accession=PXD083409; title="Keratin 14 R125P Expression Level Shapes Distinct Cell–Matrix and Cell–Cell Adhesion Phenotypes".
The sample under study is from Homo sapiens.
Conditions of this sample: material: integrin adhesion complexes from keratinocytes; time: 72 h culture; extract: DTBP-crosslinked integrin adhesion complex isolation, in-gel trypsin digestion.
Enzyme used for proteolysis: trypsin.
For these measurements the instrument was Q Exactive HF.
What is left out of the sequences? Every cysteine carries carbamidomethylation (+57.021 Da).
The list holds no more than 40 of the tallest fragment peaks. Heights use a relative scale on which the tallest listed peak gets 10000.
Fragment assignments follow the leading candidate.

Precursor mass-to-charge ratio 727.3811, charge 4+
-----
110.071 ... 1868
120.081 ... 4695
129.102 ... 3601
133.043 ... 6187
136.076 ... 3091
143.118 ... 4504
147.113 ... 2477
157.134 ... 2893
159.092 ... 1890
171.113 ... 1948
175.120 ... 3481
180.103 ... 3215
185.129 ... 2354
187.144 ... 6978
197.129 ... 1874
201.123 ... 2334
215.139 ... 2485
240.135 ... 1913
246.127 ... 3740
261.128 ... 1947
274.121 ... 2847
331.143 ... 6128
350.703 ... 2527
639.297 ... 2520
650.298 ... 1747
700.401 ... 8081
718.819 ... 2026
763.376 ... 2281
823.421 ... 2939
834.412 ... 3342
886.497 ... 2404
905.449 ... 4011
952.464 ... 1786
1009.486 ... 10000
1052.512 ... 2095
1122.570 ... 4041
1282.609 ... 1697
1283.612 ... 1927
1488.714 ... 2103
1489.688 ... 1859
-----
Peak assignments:
y1 +R 175.120
y6 700.401
y6^2 350.703
y8 +SV 886.497
b2 +LM[Oxidation] 261.128
b2-64 197.129
b17-18^2 952.464
imm(F) 120.081
imm(C(cam)) 133.043
Rank 1: LM[Oxidation]LGTCPTKEDKEAFAIVSVPVSEIR
Estimated confidence: low, 60%
Neutral mass: 2905.495 Da